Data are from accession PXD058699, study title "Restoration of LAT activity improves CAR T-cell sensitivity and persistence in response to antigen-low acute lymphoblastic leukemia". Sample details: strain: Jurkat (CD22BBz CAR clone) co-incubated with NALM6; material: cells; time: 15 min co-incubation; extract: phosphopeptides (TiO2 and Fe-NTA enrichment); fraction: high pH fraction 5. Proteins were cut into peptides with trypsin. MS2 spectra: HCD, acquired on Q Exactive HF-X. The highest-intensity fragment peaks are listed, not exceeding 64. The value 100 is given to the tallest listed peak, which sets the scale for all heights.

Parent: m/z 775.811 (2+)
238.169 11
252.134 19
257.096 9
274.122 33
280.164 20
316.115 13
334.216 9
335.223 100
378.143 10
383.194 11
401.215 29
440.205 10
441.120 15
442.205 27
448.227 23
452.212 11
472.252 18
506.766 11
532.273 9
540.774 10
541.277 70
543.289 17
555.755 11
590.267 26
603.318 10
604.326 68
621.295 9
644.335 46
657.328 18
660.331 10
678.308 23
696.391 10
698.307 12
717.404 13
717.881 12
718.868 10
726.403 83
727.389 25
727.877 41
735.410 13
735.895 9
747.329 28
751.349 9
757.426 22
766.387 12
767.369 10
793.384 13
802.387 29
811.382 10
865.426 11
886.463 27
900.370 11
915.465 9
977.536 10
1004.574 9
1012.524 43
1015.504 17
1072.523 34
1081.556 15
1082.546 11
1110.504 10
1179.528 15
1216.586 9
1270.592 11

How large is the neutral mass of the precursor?
1549.607 Da, where the mass equals 2 times (m/z − 1.00728).

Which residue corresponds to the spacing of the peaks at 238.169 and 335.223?
For a gap of 97.054, the match is proline (P), with residue mass 97.053.

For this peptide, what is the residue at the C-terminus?
Residue: lysine (K).

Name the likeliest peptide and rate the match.
LC[+57.0215]S[+79.9663]PLS[+79.9663]EPGDPSK[+4.0251] - near certain, 99%

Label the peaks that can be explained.
- 335.22: y3
- 604.33: y6
- 1012.52: y10-H3PO4
- 274.12: b2
- 802.39: y8-H3PO4
- 590.27: y11-H3PO4++
- 441.12: b3
- 1179.53: y11-H3PO4
- 238.17: y2
- 506.77: y10-H3PO4++
- 900.37: y8
- 555.76: y10++
- 1110.50: y10
- 378.14: internal S[+79.9663]PL
- 915.47: y9-H3PO4

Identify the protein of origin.
Zinc finger protein 318 (ZNF318, Q5VUA4), residues 2187 to 2199.